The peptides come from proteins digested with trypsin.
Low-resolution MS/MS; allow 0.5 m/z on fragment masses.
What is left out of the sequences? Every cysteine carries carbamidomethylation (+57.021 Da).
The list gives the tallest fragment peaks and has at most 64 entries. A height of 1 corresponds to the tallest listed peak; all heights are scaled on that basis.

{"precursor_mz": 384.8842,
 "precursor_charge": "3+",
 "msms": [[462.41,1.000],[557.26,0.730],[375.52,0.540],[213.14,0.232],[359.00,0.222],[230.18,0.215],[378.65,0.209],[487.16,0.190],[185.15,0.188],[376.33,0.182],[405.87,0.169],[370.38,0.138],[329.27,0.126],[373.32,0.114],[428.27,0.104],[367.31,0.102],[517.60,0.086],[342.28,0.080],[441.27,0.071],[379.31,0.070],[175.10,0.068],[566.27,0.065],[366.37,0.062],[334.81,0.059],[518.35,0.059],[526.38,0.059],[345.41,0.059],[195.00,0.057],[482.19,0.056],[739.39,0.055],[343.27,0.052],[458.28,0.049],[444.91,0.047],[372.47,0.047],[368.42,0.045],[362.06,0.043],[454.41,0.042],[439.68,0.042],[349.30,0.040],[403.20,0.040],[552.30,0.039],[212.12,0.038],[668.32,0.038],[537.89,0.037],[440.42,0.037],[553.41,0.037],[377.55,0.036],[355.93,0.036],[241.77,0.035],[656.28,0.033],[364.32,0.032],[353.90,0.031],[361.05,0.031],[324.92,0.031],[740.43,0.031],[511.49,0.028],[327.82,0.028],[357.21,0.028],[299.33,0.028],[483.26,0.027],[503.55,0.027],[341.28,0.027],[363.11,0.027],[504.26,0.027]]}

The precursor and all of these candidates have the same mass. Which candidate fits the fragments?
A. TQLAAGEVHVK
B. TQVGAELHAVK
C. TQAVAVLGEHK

A, peptide TQLAAGEVHVK.

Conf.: 99%
Marked peaks: b(2)-NH3 at 213.14; b(2) at 230.18; y(7)²⁺ at 370.38; y(8)²⁺ at 405.87; y(9)²⁺ at 462.41; y(6) at 668.32; y(7) at 739.39; y(7) M+1 at 740.43